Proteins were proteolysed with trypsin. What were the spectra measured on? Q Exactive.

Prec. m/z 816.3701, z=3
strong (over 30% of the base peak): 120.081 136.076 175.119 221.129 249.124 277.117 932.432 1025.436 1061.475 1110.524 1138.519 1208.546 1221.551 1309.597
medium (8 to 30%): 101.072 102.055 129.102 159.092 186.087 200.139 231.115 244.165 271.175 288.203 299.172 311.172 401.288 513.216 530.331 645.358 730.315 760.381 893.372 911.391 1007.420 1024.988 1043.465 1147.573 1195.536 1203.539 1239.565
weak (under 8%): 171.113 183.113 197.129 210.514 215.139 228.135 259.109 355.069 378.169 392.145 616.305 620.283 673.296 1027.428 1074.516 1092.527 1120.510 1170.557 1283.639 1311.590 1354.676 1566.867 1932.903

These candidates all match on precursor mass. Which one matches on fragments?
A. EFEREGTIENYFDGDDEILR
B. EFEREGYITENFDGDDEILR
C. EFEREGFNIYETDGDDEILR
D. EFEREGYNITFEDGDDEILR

(D)

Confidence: 99%
Assignments: {"175.119": "y1", "288.203": "y2", "401.288": "y3", "530.331": "y4", "645.358": "y5", "760.381": "y6", "932.432": "y8", "1061.475": "y9", "1208.546": "y10", "1309.597": "y11", "277.117": "b2", "911.391": "b7", "1025.436": "b8", "513.216": "b8++", "1138.519": "b9", "1239.565": "b10", "620.283": "b10++", "271.175": "y2-NH3", "1043.465": "y9-H2O", "259.109": "b2-H2O", "673.296": "b5-H2O", "730.315": "b6-H2O", "893.372": "b7-H2O", "1007.420": "b8-H2O", "1120.510": "b9-H2O", "1221.551": "b10-H2O", "102.055": "a1", "249.124": "a2", "378.169": "a3", "1110.524": "a9", "197.129": "int. IT-H2O", "200.139": "int. NI-CO", "215.139": "int. IT", "228.135": "int. NI", "392.145": "int. FED", "120.081": "immonium F", "136.076": "immonium Y"}